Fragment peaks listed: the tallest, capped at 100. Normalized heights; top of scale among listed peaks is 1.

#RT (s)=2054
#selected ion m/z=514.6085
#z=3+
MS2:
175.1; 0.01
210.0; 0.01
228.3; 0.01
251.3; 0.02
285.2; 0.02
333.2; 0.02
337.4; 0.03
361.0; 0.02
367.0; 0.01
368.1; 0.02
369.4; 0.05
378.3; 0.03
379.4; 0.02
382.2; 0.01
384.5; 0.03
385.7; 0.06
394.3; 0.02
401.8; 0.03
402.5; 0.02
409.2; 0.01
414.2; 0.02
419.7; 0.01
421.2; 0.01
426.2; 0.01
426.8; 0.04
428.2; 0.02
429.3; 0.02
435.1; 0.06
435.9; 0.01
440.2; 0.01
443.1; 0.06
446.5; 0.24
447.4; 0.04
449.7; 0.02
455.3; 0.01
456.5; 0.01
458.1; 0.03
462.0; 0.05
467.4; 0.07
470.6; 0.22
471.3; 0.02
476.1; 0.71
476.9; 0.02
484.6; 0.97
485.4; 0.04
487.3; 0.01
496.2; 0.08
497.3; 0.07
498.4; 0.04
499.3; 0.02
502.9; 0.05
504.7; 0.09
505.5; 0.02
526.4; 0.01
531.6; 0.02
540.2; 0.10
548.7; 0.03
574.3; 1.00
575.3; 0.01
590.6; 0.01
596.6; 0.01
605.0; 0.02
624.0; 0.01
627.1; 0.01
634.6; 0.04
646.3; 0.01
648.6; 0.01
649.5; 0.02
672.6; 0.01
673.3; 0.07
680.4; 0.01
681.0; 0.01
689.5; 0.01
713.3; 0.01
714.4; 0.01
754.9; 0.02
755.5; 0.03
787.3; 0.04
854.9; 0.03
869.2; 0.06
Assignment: IHNFDQNVGALSVK, 0.99
Modifications: none
Elemental formula: C68H108N20O21
Backbone bonds with an ion: 5 of 13
Protein match: Probable aldo-keto reductase 3 (Os04g0339400, Q7XQ45)
Residues the ladder does not order: I1-Q6, G9-A10, S12-K14
Fragment annotation:
* 574.3 = y6
* 484.6 = b8^2
* 476.1 = b8-18^2 or b8-17^2
* 446.5 = y4
* 540.2 = b10-17^2 or b10-18^2
* 504.7 = b9-17^2 or b9-18^2
* 673.3 = y7
* 869.2 = b7
* 435.1 = b7^2
* 787.3 = y8
* 447.4 = y4+i
* 548.7 = b10^2
* 333.2 = y3
* 575.3 = y6+i

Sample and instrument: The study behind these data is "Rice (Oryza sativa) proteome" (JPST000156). The origin of the sample is Oryza sativa. Conditions of this sample: material: undifferentiated cultured cells; extract: tryptic digest; fraction: SCX flow-through. Enzymatic digestion was performed using trypsin. Tandem mass spectra were obtained on LTQ Orbitrap by means of CID fragmentation. The fragment scans are low resolution (about ±0.5 m/z).